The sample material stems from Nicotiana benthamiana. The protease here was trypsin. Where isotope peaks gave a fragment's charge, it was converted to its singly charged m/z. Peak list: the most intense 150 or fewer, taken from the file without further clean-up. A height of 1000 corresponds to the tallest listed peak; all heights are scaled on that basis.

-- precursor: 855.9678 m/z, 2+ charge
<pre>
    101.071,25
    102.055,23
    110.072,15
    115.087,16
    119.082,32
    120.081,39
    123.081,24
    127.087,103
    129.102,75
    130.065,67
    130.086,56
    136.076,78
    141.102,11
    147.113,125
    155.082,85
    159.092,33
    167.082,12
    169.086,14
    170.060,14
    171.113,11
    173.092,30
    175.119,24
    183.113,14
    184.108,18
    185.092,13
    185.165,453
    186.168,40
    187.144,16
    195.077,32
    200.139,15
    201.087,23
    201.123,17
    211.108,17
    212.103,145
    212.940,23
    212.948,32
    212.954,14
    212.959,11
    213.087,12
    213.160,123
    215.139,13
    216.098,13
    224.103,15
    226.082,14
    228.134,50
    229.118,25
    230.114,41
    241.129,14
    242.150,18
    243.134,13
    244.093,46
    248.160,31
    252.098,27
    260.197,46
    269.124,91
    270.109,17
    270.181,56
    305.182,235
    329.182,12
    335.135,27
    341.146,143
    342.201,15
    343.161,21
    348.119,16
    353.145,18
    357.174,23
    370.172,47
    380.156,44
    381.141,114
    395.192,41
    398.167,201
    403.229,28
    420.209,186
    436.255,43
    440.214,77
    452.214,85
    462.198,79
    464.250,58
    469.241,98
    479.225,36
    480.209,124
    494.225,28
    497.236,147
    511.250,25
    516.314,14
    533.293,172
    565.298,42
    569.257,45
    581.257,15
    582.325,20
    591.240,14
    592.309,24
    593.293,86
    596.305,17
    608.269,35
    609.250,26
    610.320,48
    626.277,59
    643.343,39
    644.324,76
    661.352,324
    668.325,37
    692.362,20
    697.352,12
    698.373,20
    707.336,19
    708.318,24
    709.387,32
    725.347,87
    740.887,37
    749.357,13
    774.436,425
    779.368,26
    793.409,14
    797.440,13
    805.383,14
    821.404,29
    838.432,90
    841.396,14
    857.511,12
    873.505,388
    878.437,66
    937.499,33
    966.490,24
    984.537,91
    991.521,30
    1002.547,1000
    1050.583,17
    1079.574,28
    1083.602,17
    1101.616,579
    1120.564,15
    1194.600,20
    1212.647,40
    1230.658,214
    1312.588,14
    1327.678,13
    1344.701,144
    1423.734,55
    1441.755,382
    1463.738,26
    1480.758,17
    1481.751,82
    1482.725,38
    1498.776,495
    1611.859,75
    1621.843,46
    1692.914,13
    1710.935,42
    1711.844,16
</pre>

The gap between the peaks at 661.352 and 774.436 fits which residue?
Peak-to-peak difference 113.084; matches leucine or isoleucine (L/I), residue mass 113.084.

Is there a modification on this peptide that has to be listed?
No modification to report.

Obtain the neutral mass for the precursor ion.
The calculation (m/z − 1.00728) × 2 returns 1709.921 Da.

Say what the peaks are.
y1 147.113; y2 248.160; y3 305.182; y4 420.209; y5 533.293; y6 661.352; y7 774.436; y8 873.505; y9 1002.547; y10 1101.616; y11 1230.658; y12 1344.701; y13 1441.755; y14 1498.776; y15 1611.859; b2 213.160; b3 270.181; b6 610.320; b7 709.387; b8 838.432; b9 937.499; b10 1050.583; y1-H2O 129.102; y1-NH3 130.086; y6-H2O 643.343; y6-NH3 644.324; y9-H2O 984.537; y10-H2O 1083.602; y11-H2O 1212.647; y12-NH3 1327.678; y13-H2O 1423.734; y14-H2O 1480.758; y14-NH3 1481.751; y14-H2O++ 740.887; b5-NH3 464.250; b6-H2O 592.309; b6-NH3 593.293; b7-NH3 692.362; b8-NH3 821.404; a2 185.165; a6 582.325; precursor 1710.935; int(GP-CO) 127.087; int(GP) 155.082; int(IG) 171.113; int(PN-CO) 184.108; int(EV-CO) 201.123; int(EV-H2O) 211.108; int(PN) 212.103; int(NE-CO) 216.098; int(NE-H2O) 226.082; int(EV) 229.118; int(IQ) 242.150; int(NE) 244.093; int(GPN) 269.124; int(PNE) 341.146; int(EVI) 342.201; int(NEV) 343.161; int(QLD) 357.174; int(GPNE) 398.167; int(PNEV) 440.214; int(PNEVE) 569.257; int(PNEVEV) 668.325; imm. Q 101.071; imm. E 102.055; a2 iso1 186.168

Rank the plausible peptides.
VIGPNEVEVIQLDGTK (0.99)

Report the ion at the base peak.
m/z 1002.547 = y9; the last 9 residues (EVIQLDGTK), charge 1+.

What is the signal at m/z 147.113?
Peak at m/z 147.113, assigned y1: the last residue (K), charge 1+.

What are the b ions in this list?
b2, b3, b6, b7, b8, b9 and b10.

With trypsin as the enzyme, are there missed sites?
No, none.